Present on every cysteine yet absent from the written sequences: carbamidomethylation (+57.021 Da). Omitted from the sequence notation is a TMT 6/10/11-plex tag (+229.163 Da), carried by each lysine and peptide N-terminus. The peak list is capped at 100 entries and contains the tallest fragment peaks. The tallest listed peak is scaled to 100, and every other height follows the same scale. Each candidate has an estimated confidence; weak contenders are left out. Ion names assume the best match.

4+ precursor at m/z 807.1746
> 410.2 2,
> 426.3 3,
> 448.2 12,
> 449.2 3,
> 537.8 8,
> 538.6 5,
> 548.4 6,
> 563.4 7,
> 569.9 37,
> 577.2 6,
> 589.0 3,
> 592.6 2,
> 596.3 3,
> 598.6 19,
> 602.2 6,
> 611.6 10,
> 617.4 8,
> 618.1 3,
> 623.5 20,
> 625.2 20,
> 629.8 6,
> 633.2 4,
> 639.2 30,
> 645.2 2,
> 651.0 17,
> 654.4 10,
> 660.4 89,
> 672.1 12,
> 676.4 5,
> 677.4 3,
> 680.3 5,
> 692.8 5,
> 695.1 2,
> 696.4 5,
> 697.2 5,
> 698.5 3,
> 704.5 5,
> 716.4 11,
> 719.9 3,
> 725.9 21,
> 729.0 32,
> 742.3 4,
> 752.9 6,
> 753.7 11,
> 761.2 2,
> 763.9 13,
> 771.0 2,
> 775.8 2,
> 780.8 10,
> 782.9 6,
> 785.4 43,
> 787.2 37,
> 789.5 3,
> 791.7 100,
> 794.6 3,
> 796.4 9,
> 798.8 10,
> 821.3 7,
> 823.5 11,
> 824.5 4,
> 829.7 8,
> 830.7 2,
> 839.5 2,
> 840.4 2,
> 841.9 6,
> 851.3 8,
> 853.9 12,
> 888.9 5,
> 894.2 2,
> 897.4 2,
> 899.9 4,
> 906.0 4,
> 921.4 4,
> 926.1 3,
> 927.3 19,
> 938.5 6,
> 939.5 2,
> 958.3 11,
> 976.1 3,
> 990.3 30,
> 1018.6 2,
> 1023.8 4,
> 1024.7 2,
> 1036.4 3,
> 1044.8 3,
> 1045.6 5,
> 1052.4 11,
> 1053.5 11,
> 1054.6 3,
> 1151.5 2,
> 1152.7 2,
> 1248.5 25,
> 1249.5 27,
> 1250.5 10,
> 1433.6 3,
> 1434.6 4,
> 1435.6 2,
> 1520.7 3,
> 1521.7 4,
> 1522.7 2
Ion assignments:
y6	676.4
y7 +F	823.5
y8 +D	938.5
y9 +N	1052.4
y10 +V	1151.5
y11 +P	1248.5
y13 +GQ	1433.6
y14 +S	1520.7
b6(2+)	569.9
b10(2+)	785.4
b11(2+) +H	853.9
b14(3+) +SGQ	660.4
y4 or b2	448.2
b7(2+) or b12(3+)	598.6
y6 isotope	677.4
y7 isotope	824.5
y8 isotope	939.5
y10 isotope	1152.7
Best hit: AM(ox)KFADGFLIHSGQPVNDFIDTATR
Reliability: very high, 99%
PTMs: oxidation on M2; Formula: C139[13C]8H227N35[15N]2O42S; Share of listed intensity explained: 29%; Protein match: Small ribosomal subunit protein uS3 (RPS3, P05750); Protein positions: 149-173; Species: Saccharomyces cerevisiae; Observed mass: 3224.669 Da; Order not shown by the fragments: A1-D6, G7-I10, G13-Q14, I20-R25

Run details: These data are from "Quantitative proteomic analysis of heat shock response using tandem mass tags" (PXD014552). The sample material stems from Saccharomyces cerevisiae. The sample: run type: fraction series; method: TMT 2-plex, multinotch SPS-MS3, Orbitrap Fusion; fraction: super-fraction 3. MS2 resolution: low (0.5 m/z tolerance).